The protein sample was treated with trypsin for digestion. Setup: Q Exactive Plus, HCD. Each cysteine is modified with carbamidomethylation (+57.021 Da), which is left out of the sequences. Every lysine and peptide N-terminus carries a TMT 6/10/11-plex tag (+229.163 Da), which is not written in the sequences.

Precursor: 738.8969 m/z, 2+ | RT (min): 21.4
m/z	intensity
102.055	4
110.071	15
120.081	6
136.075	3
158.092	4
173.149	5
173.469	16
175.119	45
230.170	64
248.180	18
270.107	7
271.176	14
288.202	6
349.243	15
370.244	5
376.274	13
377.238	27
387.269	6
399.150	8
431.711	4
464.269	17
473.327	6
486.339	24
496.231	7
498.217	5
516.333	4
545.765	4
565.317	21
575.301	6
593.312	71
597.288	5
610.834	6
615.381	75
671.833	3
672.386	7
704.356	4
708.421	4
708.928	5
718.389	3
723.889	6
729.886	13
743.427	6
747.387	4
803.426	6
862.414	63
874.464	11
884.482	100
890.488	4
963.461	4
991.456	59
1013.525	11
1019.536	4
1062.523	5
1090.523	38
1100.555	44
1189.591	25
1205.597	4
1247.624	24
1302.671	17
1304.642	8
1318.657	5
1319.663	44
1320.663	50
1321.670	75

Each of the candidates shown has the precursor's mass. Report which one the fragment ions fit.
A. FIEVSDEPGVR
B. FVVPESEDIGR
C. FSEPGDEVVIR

Answer: C

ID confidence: 99%
Fragment assignments: 102.055: E immonium | 120.081: F immonium | 158.092: y1-NH3 | 175.119: y1 | 230.170: whole tag | 270.107: int PGD | 271.176: y2-NH3 | 288.202: y2 | 349.243: a1 | 370.244: y3-NH3 | 377.238: b1 | 387.269: y3 | 399.150: int EPGD | 464.269: b2 | 486.339: y4 | 498.217: int PGDEV | 565.317: a3 | 575.301: b3-H2O | 593.312: b3 | 597.288: int PGDEVV | 615.381: y5 | 729.886: precursor-H2O^2 | 747.387: b5 | 862.414: b6 | 884.482: y8 | 963.461: a7 | 991.456: b7 | 1013.525: y9 | 1062.523: a8 | 1090.523: b8 | 1100.555: y10 | 1189.591: b9 | 1302.671: b10